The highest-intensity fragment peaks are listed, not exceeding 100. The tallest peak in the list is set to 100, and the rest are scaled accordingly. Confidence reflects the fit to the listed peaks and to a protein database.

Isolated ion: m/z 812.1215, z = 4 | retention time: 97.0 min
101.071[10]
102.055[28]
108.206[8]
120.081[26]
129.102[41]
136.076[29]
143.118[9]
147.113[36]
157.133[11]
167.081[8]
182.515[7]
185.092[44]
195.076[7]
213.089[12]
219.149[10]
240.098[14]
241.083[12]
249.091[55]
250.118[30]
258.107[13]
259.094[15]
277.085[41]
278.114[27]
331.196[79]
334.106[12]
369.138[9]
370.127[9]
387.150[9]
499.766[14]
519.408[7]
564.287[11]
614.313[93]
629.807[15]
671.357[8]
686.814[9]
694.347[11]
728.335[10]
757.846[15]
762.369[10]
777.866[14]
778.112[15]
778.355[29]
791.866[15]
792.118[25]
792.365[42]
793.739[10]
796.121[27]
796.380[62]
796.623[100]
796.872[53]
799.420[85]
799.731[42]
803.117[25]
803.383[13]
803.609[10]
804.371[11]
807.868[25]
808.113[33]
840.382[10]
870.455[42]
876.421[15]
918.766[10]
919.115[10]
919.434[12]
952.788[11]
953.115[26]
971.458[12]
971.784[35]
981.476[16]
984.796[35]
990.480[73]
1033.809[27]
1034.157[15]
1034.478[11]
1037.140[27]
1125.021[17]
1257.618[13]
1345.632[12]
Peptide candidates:
1. M(ox)EGGTENDLRILEQEEEEEQAGKPGEPSK (90%)
Modified residues: oxidation on M1; Elemental formula: C132H213N37O56S; Calculated monoisotopic mass: 3244.4678 Da; Precursor error: -3.3 ppm; Matched intensity: 45%; Bond coverage: 12 of 28; Protein match: Serrate RNA effector molecule homolog (SRRT, Q9BXP5); Organism: Homo sapiens; Measured neutral mass: 3244.457 Da; Stretches of unproven order: M1-E2, G4-T5, E6-L12, E13-E15, G22-K23, P24-E26, P27-S28
Interpreted peaks:
immonium Q	101.07
immonium E	102.06
y1-H2O	129.10
y1	147.11
b2-CH4SO	213.09
a2	249.09
b2	277.09
y3	331.20
b3	334.11
int EQE-H2O	369.14
int EQE	387.15
y10 2+	499.77
y11 2+	564.29
y6	614.31
y14 2+	757.85
precursor-CH4SO 4+	796.12
y8	799.42
precursor-NH3 4+	807.87
precursor-NH3 4+ isotope	808.11
y9	870.46
y24 3+	918.77
y26 3+	971.46
y26 3+ isotope	971.78
y27 3+	990.48
b28 3+	1033.81
b12	1345.63

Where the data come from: Sample source (organism): Homo sapiens. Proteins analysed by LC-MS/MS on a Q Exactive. Sample details: method: Q Exactive, LC-MS/MS. For digestion, trypsin was used. Fragmented by HCD.